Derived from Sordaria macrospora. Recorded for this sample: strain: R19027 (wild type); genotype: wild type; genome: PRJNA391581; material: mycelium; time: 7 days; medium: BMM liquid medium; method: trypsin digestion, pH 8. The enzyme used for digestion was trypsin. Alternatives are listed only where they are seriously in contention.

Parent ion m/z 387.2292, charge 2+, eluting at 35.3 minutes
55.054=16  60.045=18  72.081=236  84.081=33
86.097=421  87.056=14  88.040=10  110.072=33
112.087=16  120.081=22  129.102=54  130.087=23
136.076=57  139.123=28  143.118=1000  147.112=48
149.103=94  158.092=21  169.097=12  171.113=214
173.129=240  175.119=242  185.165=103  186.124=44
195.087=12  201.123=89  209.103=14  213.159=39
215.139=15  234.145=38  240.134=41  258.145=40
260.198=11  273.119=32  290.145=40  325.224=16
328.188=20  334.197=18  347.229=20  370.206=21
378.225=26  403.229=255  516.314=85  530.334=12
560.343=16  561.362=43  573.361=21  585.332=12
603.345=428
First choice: GISILDR (confidence 0.99)
Mass error: -0.6 ppm
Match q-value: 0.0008
Neutral mass: 772.444 Da
Order not fixed by the main ion series: G1-I2
Fragment assignments: y1 (175.119), y2 (290.145), y3 (403.229), y4 (516.314), y5 (603.345), b2 (171.113), b3 (258.145), y1-17 (158.092), y2-17 (273.119), y5-18 (585.332), b3-18 (240.134), a2 (143.118), parent-18^2 (378.225), IS-28 internal (173.129), IS internal (201.123), imm(S) (60.045), imm(L/I) (86.097), imm(D) (88.040), imm(R-17) (112.087)